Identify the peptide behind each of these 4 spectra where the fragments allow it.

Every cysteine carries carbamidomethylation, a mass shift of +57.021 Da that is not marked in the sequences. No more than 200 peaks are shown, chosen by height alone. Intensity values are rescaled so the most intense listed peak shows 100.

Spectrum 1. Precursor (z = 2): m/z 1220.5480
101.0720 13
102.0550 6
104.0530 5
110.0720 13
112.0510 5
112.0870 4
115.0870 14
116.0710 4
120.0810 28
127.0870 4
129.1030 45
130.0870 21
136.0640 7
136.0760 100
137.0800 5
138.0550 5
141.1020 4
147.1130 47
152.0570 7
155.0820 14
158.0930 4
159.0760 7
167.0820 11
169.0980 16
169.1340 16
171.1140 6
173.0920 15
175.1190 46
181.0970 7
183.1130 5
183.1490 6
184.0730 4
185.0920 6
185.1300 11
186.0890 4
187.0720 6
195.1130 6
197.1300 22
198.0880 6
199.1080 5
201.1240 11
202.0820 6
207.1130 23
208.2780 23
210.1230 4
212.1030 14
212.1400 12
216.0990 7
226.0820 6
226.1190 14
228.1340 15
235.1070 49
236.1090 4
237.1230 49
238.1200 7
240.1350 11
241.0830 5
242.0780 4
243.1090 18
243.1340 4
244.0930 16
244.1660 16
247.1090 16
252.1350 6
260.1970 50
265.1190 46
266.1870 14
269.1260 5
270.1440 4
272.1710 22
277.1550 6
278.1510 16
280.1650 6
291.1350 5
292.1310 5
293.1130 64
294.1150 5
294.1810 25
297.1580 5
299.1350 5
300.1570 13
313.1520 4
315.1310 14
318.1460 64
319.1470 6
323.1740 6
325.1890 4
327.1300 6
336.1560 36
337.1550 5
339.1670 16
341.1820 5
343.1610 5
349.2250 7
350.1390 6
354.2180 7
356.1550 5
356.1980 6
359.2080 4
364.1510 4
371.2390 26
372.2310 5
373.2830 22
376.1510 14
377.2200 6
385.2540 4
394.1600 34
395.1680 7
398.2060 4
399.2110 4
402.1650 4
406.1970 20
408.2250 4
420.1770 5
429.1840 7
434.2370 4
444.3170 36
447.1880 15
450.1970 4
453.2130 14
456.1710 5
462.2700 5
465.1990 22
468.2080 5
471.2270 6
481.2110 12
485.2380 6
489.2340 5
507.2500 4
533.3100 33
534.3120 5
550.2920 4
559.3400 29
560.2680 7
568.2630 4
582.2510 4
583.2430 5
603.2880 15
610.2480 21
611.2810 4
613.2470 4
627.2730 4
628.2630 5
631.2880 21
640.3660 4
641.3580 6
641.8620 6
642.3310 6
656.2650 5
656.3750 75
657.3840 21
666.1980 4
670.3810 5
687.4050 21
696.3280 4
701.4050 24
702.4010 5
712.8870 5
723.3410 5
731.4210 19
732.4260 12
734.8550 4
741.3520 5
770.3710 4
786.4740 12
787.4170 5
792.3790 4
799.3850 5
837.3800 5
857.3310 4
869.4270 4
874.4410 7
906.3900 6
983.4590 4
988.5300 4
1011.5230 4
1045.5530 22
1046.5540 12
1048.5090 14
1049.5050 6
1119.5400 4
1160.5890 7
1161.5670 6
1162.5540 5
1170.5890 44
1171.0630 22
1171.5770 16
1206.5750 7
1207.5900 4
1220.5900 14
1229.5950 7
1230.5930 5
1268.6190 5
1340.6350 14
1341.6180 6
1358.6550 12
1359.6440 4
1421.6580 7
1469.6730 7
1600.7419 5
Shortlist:
1) YATYELNQES(+79.97)DGSDVQDALLK picked at isotope +1, likely
2) YATYELN(+0.98)QES(+79.97)DGSDVQDALLK, unlikely
Protein's organism: Neurospora crassa
Identified fragments for the leading candidate:
immonium Y 136.0760
b3-H2O 318.1460
y2 260.1970
b2 235.1070
y1 147.1130
y1-H2O 129.1030
b3 336.1560
y4 444.3170
int(TYE) 394.1600
y5 559.3400
a2 207.1130
y3 373.2830
y10 1045.5530
prec-H3PO4(2+) 1171.0630
int(ATYE) 465.1990
y1-NH3 130.0870
b5-H2O 610.2480
y6 687.4050
int(YEL) 406.1970
int(QDA) 315.1310
int(TYE-H2O) 376.1510
int(DAL) 300.1570
immonium Q 101.0720
y7 786.4740
y13-H3PO4 1358.6550
y10+i 1046.5540
b4-H2O 481.2110
y12-H3PO4 1229.5950
y11 1160.5890
b3-H2O+i 319.1470
immonium E 102.0550
int(ELNQ) 485.2380
b6-H2O 723.3410
b7-H2O 837.3800
y6-NH3 670.3810
y12-H3PO4+i 1230.5930
b5 628.2630
b6 741.3520
y15-H3PO4 1600.7419
int(DVQ) 343.1610
immonium Y+i 137.0800
b2+i 236.1090
y9 988.5300
b8 983.4590

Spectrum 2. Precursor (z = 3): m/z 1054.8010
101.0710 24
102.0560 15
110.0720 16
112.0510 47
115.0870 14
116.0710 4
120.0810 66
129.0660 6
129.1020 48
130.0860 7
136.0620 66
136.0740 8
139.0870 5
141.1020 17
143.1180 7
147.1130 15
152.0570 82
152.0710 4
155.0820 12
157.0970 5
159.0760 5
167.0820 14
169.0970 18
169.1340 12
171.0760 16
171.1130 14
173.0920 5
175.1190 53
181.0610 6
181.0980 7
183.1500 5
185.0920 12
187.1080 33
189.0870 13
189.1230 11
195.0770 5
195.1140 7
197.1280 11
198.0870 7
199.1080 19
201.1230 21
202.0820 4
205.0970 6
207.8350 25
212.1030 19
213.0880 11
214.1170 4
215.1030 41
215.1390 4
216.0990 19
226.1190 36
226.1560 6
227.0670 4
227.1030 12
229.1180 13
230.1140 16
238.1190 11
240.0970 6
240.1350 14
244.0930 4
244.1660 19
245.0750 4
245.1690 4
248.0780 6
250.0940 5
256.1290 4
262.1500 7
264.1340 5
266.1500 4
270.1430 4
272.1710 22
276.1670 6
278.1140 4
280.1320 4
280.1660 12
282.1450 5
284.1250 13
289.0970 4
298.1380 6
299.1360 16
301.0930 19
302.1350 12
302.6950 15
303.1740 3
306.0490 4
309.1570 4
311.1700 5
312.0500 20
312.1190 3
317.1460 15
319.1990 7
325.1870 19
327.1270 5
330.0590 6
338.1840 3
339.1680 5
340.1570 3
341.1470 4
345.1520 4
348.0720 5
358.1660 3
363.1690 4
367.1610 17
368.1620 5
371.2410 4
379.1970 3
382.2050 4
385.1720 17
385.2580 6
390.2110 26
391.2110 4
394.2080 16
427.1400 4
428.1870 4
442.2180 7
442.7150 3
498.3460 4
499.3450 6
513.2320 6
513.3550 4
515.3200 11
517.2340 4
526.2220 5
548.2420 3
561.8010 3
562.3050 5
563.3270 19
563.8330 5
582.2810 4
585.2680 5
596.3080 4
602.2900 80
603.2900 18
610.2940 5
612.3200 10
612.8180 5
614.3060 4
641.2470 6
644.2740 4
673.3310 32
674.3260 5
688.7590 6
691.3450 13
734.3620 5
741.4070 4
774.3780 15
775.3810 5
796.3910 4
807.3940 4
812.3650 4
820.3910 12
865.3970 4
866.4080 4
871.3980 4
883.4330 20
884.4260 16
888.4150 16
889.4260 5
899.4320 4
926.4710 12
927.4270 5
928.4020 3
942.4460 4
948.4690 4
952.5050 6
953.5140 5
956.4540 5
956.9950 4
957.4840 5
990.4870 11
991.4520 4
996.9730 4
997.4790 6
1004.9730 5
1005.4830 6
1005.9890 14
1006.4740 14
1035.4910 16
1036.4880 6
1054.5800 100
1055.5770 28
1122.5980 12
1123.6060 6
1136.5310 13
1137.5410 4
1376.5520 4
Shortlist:
1) DVSTQPQVS(+79.97)PAEEQSFSQTFNTAPDNTR picked at isotope +1, possible
2) DVSTQPQVSPAEEQSFS(+79.97)QTFNTAPDNTR picked at isotope +1, unlikely
3) DVSTQPQVSPAEEQS(+79.97)FSQTFNTAPDNTR picked at isotope +1, unlikely
4) DVST(+79.97)QPQVSPAEEQSFSQTFNTAPDNTR picked at isotope +1, unlikely
Protein's organism: Neurospora crassa
Identified fragments for the leading candidate:
y5 602.2900
immonium F 120.0810
y1 175.1190
b2 215.1030
a2 187.1080
y6 673.3310
y3 390.2110
immonium Q 101.0710
int(PQV) 325.1870
y5+i 603.2900
b4-H2O 385.1720
y9 1035.4910
y8 888.4150
int(STQ-H2O) 299.1360
int(STQ) 317.1460
immonium E 102.0560
y7 774.3780
b3-H2O 284.1250
y10 1136.5310
b3 302.1350
y2 276.1670
y9+i 1036.4880
b5-H2O 513.2320
int(PAE) 298.1380
y5-NH3 585.2680
y7+i 775.3810
y8+i 889.4260
b6-H2O 610.2940
y10+i 1137.5410
int(QSF) 363.1690
int(TAP) 270.1430
int(PAE-H2O) 280.1320
y8-NH3 871.3980
y3+i 391.2110

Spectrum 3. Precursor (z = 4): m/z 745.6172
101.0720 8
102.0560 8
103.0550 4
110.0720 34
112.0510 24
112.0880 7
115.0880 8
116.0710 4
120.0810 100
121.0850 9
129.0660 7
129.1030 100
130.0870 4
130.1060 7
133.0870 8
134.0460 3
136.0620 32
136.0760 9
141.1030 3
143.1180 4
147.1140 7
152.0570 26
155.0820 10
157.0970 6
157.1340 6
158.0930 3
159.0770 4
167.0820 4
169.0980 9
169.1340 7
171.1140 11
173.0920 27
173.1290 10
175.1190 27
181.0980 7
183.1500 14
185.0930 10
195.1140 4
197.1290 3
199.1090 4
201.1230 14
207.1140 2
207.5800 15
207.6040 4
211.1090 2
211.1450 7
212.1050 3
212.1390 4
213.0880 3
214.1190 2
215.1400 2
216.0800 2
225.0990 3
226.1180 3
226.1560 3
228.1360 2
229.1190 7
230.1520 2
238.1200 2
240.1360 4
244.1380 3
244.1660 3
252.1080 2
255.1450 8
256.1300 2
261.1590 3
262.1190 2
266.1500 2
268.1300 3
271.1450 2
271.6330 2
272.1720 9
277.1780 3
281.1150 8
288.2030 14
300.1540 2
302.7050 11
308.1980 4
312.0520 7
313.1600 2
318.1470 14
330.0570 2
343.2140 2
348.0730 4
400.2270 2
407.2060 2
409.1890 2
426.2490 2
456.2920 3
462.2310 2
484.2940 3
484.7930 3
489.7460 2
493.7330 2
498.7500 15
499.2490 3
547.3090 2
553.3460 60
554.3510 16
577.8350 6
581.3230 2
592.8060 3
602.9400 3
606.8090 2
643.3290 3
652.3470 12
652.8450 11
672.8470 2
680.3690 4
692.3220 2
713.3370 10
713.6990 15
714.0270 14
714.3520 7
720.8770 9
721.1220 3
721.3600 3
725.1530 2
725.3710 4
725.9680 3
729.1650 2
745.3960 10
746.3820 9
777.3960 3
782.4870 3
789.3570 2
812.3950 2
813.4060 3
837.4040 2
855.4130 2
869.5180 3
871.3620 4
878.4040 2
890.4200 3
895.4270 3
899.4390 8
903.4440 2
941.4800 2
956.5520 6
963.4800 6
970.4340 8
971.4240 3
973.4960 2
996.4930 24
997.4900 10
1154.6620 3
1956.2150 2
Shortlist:
1) RSSIHQQQQHNGGPTS(+79.97)PTSSTKPALPR picked at isotope +2, possible
2) RSS(+79.97)IHQQQQHNGGPTSPTSSTKPALPR picked at isotope +2, unlikely
3) RSSIHQQQQHNGGPT(+79.97)SPTSSTKPALPR picked at isotope +2, unlikely
Protein's organism: Neurospora crassa
Identified fragments for the leading candidate:
y5 553.3460
immonium H 110.0720
y1 175.1190
y5+i 554.3510
y2 272.1720
immonium Q 101.0720
y2-NH3 255.1450
immonium R-NH3 112.0880
y20(3+) 714.3520
y9 956.5520
y11(2+) 577.8350
y11 1154.6620
y1-NH3 158.0930
y5(2+) 277.1780
b2 244.1380
y8 869.5180
y7 782.4870
y4 456.2920
b4-H2O 426.2490
b5 581.3230
b4-NH3(2+) 214.1190
b10-H2O(2+) 606.8090
b3-H2O 313.1600

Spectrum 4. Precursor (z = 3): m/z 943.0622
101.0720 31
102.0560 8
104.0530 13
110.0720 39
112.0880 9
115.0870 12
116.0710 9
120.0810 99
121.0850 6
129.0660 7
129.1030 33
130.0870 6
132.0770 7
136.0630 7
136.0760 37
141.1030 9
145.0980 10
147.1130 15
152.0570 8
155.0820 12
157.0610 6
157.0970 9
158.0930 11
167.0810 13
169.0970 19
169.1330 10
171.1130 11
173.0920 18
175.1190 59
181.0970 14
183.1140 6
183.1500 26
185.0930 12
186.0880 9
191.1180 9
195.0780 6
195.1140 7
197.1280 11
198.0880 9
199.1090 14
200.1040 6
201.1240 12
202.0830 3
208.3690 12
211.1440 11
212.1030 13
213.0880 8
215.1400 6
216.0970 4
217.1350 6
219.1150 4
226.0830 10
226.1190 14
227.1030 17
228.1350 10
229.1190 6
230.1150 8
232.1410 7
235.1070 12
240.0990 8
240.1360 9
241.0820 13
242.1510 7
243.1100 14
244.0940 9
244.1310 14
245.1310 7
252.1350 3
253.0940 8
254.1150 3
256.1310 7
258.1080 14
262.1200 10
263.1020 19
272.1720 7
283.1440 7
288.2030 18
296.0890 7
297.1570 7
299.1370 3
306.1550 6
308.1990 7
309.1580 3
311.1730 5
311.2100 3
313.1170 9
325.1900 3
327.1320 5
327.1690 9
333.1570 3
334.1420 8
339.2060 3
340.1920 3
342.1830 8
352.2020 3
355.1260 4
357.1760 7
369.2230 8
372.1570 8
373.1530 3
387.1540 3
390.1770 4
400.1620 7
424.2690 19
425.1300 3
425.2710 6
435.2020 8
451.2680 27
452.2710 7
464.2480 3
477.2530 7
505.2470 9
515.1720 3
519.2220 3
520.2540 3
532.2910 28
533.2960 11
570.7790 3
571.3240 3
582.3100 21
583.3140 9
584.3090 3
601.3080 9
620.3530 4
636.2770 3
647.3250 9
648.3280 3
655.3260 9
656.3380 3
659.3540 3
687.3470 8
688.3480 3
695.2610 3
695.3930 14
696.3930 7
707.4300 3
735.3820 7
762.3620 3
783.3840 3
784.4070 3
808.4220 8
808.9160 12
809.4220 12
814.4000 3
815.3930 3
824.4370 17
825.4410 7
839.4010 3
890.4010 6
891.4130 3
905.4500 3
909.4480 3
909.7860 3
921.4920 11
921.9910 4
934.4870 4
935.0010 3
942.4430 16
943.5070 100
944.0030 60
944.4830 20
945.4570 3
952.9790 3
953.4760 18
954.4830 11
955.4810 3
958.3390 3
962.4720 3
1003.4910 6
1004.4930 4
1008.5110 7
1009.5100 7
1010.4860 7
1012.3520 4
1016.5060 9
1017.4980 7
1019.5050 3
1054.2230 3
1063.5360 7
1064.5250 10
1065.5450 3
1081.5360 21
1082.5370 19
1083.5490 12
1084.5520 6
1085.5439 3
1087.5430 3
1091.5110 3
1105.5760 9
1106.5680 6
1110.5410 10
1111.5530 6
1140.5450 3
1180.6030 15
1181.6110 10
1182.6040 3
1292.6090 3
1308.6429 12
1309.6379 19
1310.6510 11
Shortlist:
1) SDQS(+79.97)DEENAAFNQEVQEELMYLR picked at isotope +2, possible
2) S(+79.97)DQSDEENAAFNQEVQEELMYLR picked at isotope +2, possible
Protein's organism: Neurospora crassa
Identified fragments for the leading candidate:
immonium F 120.0810
y1 175.1190
immonium Y 136.0760
immonium Q 101.0720
y3 451.2680
y4 582.3100
y8 1081.5360
y8+i 1082.5370
y10 1309.6379
y7 953.4760
y2 288.2030
y6 824.4370
y9 1180.6030
y5 695.3930
immonium M 104.0530
y8+2i 1083.5490
y10+i 1310.6510
y7+i 954.4830
y1-NH3 158.0930
y9+i 1181.6110
y4+i 583.3140
immonium R-NH3 112.0880
y10(2+) 655.3260
b3-H2O 313.1170
immonium E 102.0560
int(QEV) 357.1760
y6+i 825.4410
y4-NH3(2+) 283.1440
y3+i 452.2710
y5+i 696.3930
immonium F+i 121.0850
y8+3i 1084.5520
int(FNQ) 390.1770
y10-NH3 1292.6090
y9+2i 1182.6040
int(AFN) 333.1570
int(FNQE) 519.2220
y7+2i 955.4810
int(QEE) 387.1540
b5-H3PO4 515.1720
b9-H3PO4 958.3390

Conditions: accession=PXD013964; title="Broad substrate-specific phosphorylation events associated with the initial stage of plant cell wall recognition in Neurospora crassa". This sample is of Neurospora crassa origin. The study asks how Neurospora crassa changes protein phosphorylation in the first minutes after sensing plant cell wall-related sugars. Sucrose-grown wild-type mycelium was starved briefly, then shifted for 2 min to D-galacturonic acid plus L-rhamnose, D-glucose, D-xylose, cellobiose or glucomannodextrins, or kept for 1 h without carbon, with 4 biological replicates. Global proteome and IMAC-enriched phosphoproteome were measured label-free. Enzyme: trypsin. What were the spectra measured on? Q Exactive.